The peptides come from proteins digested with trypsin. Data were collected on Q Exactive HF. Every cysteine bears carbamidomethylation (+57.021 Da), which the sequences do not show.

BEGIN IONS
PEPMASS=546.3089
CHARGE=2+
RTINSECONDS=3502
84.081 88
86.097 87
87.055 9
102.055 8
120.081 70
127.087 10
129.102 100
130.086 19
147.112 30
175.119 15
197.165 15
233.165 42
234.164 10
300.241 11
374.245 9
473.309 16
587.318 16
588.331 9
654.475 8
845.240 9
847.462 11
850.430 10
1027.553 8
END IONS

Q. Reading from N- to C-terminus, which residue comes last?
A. Lysine, i.e. K.

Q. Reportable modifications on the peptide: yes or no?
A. No, none to report.

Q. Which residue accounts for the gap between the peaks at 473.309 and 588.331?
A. Subtraction gives 115.022, which matches the residue mass of aspartate (D) (115.027).

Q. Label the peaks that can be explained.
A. 129.10 (y1-H2O); 84.08 (imm K-NH3); 86.10 (imm L/I); 120.08 (imm F); 147.11 (y1); 130.09 (y1-NH3); 473.31 (y4); 850.43 (y7); 588.33 (y5); 374.25 (y3); 87.06 (imm N)

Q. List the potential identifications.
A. KLFDDVNIK, high, 99%

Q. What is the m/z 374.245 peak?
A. What appears at m/z 374.245 is y3, namely the last 3 residues (NIK), charge 1+.